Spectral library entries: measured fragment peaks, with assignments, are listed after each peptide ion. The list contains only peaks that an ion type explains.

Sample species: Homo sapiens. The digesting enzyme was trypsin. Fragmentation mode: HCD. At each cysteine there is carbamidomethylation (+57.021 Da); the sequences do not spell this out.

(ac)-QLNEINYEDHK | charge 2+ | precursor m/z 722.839
101.071 5 immonium Q
110.071 12 immonium H
129.102 7 y1-H2O+
136.076 5 immonium Y
143.081 35 a1+
147.112 7 y1+
244.092 25 int(NE)
253.090 6 int(DH)
256.165 65 a2+
266.147 22 b2-H2O+
267.133 17 b2-NH3+
284.174 34 y2+
339.166 15 int(LNE-H2O)
357.173 6 int(LNE)
381.176 19 b3-NH3+
398.203 10 b3+
399.199 13 y3+
510.221 21 b4-NH3+
527.244 18 b4+
528.241 17 y4+
581.258 6 y9++
673.290 6 y5-H2O+
691.303 29 y5+
713.830 15 prec-H2O++
714.326 26 prec-NH3++
788.319 12 y6-NH3+
805.344 81 y6+
900.413 8 b7-NH3+
918.429 58 y7+
1029.459 8 b8-NH3+
1047.472 37 y8+
1161.513 100 b9+
1274.598 15 y10+
ID confidence: 99%

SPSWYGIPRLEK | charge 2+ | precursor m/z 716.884
129.102 27 y1-H2O+
130.087 7 y1-NH3+
136.076 41 immonium Y
147.113 21 y1+
157.097 30 a2+
159.091 29 immonium W
185.092 48 b2+
246.123 9 int(SW-CO)
254.114 23 b3-H2O+
272.123 29 b3+
274.118 20 int(SW)
430.209 25 a4+
440.190 8 b4-H2O+
458.200 6 b4+
581.329 6 y9++
624.842 17 y10++
625.355 9 y5-NH3+
642.393 72 y5+
755.490 7 y6+
812.500 94 y7+
975.562 100 y8+
1161.631 27 y9+
1248.682 35 y10+
ID confidence: 99%

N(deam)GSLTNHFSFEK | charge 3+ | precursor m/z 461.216
120.081 100 immonium F
129.102 57 y1-H2O+
130.086 51 y1-NH3+
145.060 41 a2+
147.112 60 y1+
173.055 40 b2+
173.128 47 int(SL-CO)
187.144 14 int(LT-CO)
197.128 20 int(LT-H2O)
201.123 18 int(SL)
207.112 15 int(FS-CO)
215.139 21 int(LT)
232.092 9 a3+
235.107 12 int(FS)
242.077 17 b3-H2O+
252.109 12 int(NH)
258.144 38 y2-H2O+
260.087 14 b3+
276.155 18 y2+
285.132 12 int(HF)
353.154 21 int(TNH)
397.694 35 y6++
423.223 18 y3+
446.202 9 y7-NH3++
454.716 22 y7++
496.231 11 y8-H2O++
496.727 32 y8-NH3++
500.225 10 int(TNHF)
505.239 59 y8++
510.255 53 y4+
561.782 21 y9++
657.323 77 y5+
794.382 37 y6+
908.425 17 y7+
1009.471 20 y8+
ID confidence: 99%

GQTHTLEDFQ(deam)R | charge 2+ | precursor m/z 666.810
120.081 6 immonium F
158.092 5 a2+
169.061 12 b2-NH3+
175.119 31 y1+
186.087 26 b2+
211.119 9 int(TH-CO)
221.104 6 int(TH-H2O)
239.114 32 int(TH)
269.124 6 b3-H2O+
287.134 9 b3+
396.200 8 a4+
406.184 6 b4-H2O+
424.195 10 b4+
451.229 48 y3+
507.229 7 b5-H2O+
514.742 35 y8-H2O++
523.748 25 y8++
525.242 10 b5+
565.267 16 y9-H2O++
566.255 21 y4+
574.269 11 y9++
620.314 6 b6-H2O+
657.806 24 prec-H2O++
695.297 24 y5+
808.382 50 y6+
882.401 7 b8+
891.420 12 y7-H2O+
909.429 100 y7+
1028.481 8 y8-H2O+
1029.472 6 b9+
1046.488 37 y8+
1147.537 25 y9+
ID confidence: 99%